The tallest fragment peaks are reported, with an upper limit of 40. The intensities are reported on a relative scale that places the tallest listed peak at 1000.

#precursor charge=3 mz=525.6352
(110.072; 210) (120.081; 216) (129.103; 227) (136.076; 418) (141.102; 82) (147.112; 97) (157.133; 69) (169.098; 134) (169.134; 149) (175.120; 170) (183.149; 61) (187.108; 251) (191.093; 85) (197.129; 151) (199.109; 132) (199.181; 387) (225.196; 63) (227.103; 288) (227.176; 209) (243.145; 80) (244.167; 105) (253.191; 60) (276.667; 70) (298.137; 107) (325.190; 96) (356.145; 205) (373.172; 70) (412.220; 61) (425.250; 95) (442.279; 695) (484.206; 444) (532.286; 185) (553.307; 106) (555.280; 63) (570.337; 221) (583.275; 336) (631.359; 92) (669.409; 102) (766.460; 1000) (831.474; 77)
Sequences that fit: {"IIPEEQVPVQPIGR": "90%"}
Mods: none; Calculated mass: 1573.8828 Da; Mass error: +0.6 ppm; Protein: Catalase (katE, A0ABY3ZCM1); Location: 301-314; Observed mass: 1573.884 Da; Order not fixed by the main ion series: P3-V7, P11-G13
Assignments: 175.120 = y1 | 199.181 = a2 | 227.176 = b2 | 325.190 = int QVP | 356.145 = int PEE | 425.250 = y4-NH3 | 442.279 = y4 | 484.206 = int PEEQ | 553.307 = y5-NH3 | 570.337 = y5 | 583.275 = int PEEQV | 669.409 = y6 | 766.460 = y7

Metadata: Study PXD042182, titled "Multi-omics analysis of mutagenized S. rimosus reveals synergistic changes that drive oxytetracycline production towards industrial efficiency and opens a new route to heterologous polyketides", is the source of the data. The sample derives from Streptomyces rimosus subsp. rimosus. The proteins underwent trypsin digestion. Recorded on Q Exactive HF. The peak lists were processed by MaxQuant, which moves fragments of known charge to their 1+ m/z.